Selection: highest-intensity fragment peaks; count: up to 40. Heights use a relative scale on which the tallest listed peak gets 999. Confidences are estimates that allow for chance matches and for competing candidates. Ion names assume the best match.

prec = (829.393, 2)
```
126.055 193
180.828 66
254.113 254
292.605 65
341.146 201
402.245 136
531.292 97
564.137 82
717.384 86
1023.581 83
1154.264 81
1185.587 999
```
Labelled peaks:
mz,ion
254.113,b2-H2O
341.146,b3-H2O
402.245,y3
531.292,y4
717.384,y6
1185.587,y10
First choice: [Acetyl]-TQSNPNEQSVELNR
Posterior probability: 90%
Competing matches: none in contention
Mods: acetylation on the N-terminus | Calculated monoisotopic mass: 1656.7703 Da | Matched intensity: 76% | Bond coverage: 4 of 13 | Protein match: Photosystem II reaction center protein L (psbL, P60129) | Organism: Arabidopsis thaliana | Residues whose order the peaks leave open: T1-N4, P5-Q8, S9-V10, L12-R14

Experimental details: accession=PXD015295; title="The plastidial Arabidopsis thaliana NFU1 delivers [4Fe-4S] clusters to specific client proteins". Sample from Arabidopsis thaliana. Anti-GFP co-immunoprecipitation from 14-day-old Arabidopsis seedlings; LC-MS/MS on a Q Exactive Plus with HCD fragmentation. Sample conditions: material: seedlings; time: 14 days; extract: anti-GFP co-immunoprecipitate. Cleavage enzyme: trypsin. Note that fragments of known charge are reported as if singly charged.